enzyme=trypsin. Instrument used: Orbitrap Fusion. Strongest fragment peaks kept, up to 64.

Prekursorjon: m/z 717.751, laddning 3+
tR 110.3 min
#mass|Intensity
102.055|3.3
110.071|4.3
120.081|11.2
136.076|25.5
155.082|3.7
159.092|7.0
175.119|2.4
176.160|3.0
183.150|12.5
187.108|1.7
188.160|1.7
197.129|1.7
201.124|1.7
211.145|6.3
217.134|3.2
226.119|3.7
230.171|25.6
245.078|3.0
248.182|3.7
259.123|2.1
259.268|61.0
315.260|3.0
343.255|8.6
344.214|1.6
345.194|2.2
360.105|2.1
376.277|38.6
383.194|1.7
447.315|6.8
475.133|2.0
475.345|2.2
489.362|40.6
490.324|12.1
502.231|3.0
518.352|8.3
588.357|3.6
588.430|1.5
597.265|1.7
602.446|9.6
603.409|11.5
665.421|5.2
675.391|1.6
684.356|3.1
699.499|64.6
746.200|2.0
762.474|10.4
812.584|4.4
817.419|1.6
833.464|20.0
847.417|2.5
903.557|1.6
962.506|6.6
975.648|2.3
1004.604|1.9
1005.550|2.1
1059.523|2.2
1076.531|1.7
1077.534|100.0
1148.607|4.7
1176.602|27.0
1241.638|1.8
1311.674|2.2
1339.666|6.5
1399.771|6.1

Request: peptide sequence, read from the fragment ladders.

Precursor m/z 717.751, charge 3+, neutral mass 2150.231 Da.

y ladder (C-terminus first), start = water + proton (19.018):
y1 376.277: +357.259 = K(+229.16)
y2 489.362: +113.085 = L/I
y3 602.446: +113.084 = L/I
y4 699.499: +97.053 = P
y5 812.584: +113.085 = L/I
y6 975.648: +163.064 = Y
From the final y ion to the full peptide (MH+): 1175.59 = an unread stretch

b series (read from the N-terminus; start 1.007, a proton):
b1 343.255: +342.248 = L/I with the terminal +229.16
b2 490.324: +147.069 = F
b3 603.409: +113.085 = L/I
b5 833.464: +230.055 = possibly D + D
b6 962.506: +129.042 = E
b7 1077.534: +115.028 = D
b8 1176.602: +99.068 = V
b9 1339.666: +163.064 = Y

Combined: (tmt)-LFL<gap 230.055>EDVYLPLLK(tmt). These steps give only the mass of each gap. I and L are not distinguished.

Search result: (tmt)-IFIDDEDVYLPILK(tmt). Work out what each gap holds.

230.055 = DD (calculated 230.054)
Its calculated mass is 2150.228 Da, and the precursor gives 2150.231.

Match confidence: 99%
Fragment annotation:
- b7, 1077.53
- y4, 699.50
- y2, 489.36
- y1, 376.28
- b8, 1176.60
- tag ion, 230.17
- Y immonium, 136.08
- b5, 833.46
- LP-CO internal, 183.15
- b2, 490.32
- b3, 603.41
- F immonium, 120.08
- y3, 602.45
- b1, 343.26
- b6, 962.51
- b9, 1339.67
- LP internal, 211.15
- a8, 1148.61
- y5, 812.58
- E immonium, 102.06
- a1, 315.26
- DE internal, 245.08
- y6, 975.65
- a9, 1311.67
- b7-H2O, 1059.52
- DDE internal, 360.11
- DDED internal, 475.13